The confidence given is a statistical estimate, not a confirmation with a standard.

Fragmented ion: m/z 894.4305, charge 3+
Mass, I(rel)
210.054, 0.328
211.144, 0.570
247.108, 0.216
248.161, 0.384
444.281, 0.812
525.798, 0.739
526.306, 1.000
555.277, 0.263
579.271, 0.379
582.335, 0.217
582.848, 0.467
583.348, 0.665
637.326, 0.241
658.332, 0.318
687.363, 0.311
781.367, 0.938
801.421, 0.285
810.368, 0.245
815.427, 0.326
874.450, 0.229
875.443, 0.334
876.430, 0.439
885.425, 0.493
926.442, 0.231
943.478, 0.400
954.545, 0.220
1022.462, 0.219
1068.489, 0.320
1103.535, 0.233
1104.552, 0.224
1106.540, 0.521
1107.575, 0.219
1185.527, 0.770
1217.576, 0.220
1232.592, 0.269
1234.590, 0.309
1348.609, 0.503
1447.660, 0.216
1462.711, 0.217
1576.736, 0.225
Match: MEAALHQPSGYYVQYQQENPVTK 0.99
Formula: C119H177N31O38S; Error: +3.9 ppm; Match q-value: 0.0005; Protein's organism: Caenorhabditis elegans
Annotated peaks: 781.367 [b7], 444.281 [y4], 1185.527 [b11], 1106.540 [y9], 1348.609 [b12], 943.478 [y8], 248.161 [y2], 815.427 [y7], 658.332 [y11-H2O++], 687.363 [y6], 1234.590 [y10], 926.442 [y8-NH3], 1217.576 [b21++], 1022.462 [b10], 1447.660 [b13]

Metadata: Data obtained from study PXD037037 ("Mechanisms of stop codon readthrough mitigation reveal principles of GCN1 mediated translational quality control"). Species listed for the study: Caenorhabditis elegans and Homo sapiens. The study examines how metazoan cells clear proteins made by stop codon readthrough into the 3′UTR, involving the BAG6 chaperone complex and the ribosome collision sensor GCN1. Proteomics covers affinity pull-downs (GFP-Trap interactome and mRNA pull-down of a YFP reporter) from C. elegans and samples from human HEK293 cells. Digest: trypsin. Spectra were acquired by HCD fragmentation; the instrument was Q Exactive HF.